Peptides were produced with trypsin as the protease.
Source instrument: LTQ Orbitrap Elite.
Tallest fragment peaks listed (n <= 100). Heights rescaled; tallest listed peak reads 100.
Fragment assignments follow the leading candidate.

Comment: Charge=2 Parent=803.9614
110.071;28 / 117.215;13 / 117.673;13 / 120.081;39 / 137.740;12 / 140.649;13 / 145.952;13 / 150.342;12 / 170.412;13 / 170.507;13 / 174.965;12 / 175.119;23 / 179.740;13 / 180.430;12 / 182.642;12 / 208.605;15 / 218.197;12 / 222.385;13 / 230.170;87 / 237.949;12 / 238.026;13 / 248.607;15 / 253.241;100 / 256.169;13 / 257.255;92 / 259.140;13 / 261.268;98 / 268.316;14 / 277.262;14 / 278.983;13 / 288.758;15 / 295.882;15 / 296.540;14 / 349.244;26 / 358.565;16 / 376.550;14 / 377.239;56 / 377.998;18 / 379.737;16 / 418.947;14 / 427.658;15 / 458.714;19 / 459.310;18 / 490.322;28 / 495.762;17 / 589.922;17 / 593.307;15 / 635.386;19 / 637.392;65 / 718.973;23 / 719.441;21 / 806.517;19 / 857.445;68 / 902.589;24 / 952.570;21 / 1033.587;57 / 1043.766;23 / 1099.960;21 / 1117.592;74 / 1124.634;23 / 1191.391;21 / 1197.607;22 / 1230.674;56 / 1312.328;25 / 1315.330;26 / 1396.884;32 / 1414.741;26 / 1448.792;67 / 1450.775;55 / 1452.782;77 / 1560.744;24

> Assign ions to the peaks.
y1 +R at 175.119 | y9 at 857.445 | y11 +FL at 1117.592 | y12 +L at 1230.674 | b1 +(tmt)-F at 377.239 | b2 +L at 490.322 | b3 +F at 637.392 | b7 at 1033.587 | y2-NH3 at 259.140 | a1 at 349.244 | Imm-F at 120.081 | whole tag at 230.170

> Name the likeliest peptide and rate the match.
(tmt)-FLFLGPEIGGATR
Match confidence: 99%

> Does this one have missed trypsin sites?
There are none.

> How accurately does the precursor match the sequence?
Computed m/z 803.9614, giving 0.0 ppm error.